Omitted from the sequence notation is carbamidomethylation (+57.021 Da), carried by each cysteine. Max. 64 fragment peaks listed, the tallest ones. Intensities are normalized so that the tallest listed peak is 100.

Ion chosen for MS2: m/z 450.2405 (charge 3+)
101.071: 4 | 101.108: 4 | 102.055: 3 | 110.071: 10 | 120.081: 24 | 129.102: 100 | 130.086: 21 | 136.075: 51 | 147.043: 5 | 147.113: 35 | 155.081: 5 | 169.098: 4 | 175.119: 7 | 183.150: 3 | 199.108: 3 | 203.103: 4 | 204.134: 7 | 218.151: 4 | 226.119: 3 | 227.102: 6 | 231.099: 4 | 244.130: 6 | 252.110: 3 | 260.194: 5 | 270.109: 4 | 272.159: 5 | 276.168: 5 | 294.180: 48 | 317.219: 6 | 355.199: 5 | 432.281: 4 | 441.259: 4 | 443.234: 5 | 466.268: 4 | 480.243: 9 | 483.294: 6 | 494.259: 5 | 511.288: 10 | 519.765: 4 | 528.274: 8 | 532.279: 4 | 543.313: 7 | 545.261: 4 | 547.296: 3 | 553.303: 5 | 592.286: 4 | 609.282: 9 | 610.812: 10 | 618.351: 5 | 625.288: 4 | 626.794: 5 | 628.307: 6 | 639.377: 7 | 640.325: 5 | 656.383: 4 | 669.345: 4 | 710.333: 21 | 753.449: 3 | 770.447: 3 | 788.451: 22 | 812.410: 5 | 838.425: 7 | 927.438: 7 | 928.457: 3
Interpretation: KDGPIKTEADFK (near certain)
Mods: none; Chemical formula: C60H97N15O20; Precursor error: -2.8 ppm; Explained intensity: 59%; Backbone bonds with an ion: 8 of 11; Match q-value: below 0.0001; Measured neutral mass: 1347.700 Da; Order not shown by the fragments: G3-I5, A9-D10
Ions assigned:
129.102 y1-H2O+
294.180 y2+
147.113 y1+
120.081 imm. F
130.086 y1-NH3+
710.333 y6+
610.812 y11++
511.288 b5+
480.243 y4+
609.282 y5+
528.274 b10++
838.425 y7+
639.377 b6+
244.130 b2+
227.102 b2-NH3+
483.294 a5+
494.259 b5-NH3+
276.168 y2-H2O+
553.303 y10++
519.765 b10-NH3++
270.109 internal-DGP
101.108 a1+
226.119 b2-H2O+
102.055 imm. E

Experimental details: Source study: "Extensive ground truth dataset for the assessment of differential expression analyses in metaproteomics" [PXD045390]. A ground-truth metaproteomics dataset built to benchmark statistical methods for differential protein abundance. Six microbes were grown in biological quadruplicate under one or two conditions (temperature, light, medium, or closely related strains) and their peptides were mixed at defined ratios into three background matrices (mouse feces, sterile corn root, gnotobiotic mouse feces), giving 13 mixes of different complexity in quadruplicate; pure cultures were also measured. Digested with trypsin. Fragmentation by HCD; spectra measured on Orbitrap Exploris 480.